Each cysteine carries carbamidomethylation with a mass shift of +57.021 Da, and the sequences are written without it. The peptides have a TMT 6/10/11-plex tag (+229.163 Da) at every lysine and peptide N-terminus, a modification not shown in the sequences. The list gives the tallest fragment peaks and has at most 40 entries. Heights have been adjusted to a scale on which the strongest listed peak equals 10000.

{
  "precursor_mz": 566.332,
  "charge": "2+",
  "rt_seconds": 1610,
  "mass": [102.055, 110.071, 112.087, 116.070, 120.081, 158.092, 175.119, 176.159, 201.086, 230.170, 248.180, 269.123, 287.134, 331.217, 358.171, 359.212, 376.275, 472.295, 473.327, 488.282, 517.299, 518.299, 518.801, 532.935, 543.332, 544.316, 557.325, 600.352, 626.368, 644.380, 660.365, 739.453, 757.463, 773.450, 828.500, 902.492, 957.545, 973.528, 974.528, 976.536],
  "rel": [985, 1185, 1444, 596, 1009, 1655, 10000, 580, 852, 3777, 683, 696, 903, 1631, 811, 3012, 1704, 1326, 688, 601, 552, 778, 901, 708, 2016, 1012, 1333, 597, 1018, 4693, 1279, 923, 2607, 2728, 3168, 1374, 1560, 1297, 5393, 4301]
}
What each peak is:
ion	m/z
imm(E)	102.06
imm(R-NH3)	112.09
y1-NH3	158.09
y1	175.12
int(AE)	201.09
whole tag	230.17
y2-NH3	287.13
a1	331.22
y3-NH3	358.17
b1	359.21
b2	472.30
y4	488.28
b3	543.33
parent-H2O(2+)	557.33
b4-H2O	626.37
b4	644.38
y6	660.37
b5-H2O	739.45
b5	757.46
y7	773.45
b6	828.50
b7	957.55
Peptide call: ELATIAER 99%
Theoretical neutral mass: 1130.6498 Da; Bond coverage: 7 of 7; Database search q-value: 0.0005; Precursor neutral mass: 1130.649 Da; Stretches of unproven order: none

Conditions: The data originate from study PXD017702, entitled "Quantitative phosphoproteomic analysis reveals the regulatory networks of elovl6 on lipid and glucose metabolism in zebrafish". The sample material stems from Danio rerio. Sample details: material: liver; extract: IMAC phosphopeptide enrichment; tmt mix: wild type and elovl6 knockout livers. The peptides come from proteins digested with trypsin. Fragmentation: HCD; instrument: Q Exactive Plus.